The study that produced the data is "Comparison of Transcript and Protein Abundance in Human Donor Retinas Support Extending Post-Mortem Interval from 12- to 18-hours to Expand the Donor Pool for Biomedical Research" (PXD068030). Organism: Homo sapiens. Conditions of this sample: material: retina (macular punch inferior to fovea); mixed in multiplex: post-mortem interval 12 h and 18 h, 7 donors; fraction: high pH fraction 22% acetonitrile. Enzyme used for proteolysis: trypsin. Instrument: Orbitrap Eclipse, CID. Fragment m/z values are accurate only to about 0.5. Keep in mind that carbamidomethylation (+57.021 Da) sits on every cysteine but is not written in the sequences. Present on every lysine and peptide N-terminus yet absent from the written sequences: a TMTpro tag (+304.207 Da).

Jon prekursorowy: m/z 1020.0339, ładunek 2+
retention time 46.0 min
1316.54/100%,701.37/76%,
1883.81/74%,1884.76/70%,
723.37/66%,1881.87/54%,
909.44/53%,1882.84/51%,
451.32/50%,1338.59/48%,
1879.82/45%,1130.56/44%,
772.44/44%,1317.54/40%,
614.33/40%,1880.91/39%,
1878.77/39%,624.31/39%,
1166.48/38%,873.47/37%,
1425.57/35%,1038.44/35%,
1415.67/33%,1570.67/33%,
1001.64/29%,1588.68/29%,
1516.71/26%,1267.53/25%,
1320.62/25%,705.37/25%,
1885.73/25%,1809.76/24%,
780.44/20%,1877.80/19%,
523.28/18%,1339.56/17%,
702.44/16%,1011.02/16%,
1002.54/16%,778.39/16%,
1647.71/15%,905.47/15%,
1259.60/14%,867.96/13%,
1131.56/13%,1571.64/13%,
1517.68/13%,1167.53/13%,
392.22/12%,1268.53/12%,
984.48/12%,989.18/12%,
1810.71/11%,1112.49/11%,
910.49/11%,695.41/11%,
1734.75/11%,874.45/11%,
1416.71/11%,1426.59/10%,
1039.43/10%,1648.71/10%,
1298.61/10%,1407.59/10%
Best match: SMTVGEEQTASYK (secure)
Modified residues: only the fixed ones
Chemical formula: C75[13C]14H145N17[15N]4O30S
Theoretical neutral mass: 2038.0538 Da
Share of listed intensity explained: 71%
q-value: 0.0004
From protein: Isoform 3 of Microtubule-associated protein 4 (MAP4, P27816-3)
Taxon: Homo sapiens
Precursor neutral mass: 2038.053 Da
Order not fixed by the main ion series: none
Matched peaks: 451.32: y1, 614.33: y2, 701.37: y3, 772.44: y4, 873.47: y5, 1001.64: y6, 1130.56: y7, 1259.60: y8, 1316.54: y9, 1415.67: y10, 1516.71: y11, 1647.71: y12, 392.22: b1, 523.28: b2, 624.31: b3, 723.37: b4, 780.44: b5, 909.44: b6, 1038.44: b7, 1166.48: b8, 1267.53: b9, 1338.59: b10, 1425.57: b11, 1588.68: b12, 984.48: y6-NH3, 1112.49: y7-H2O, 1298.61: y9-H2O, 705.37: b4-H2O, 1320.62: b10-H2O, 1407.59: b11-H2O, 1570.67: b12-H2O, 695.41: a4, 1011.02: parent-H2O++, 702.44: y3 isotope, 874.45: y5 isotope, 910.49: b6 isotope, 1002.54: y6 isotope, 1039.43: b7 isotope, 1131.56: y7 isotope, 1167.53: b8 isotope, 1268.53: b9 isotope, 1317.54: y9 isotope, 1339.56: b10 isotope, 1416.71: y10 isotope, 1426.59: b11 isotope, 1517.68: y11 isotope, 1648.71: y12 isotope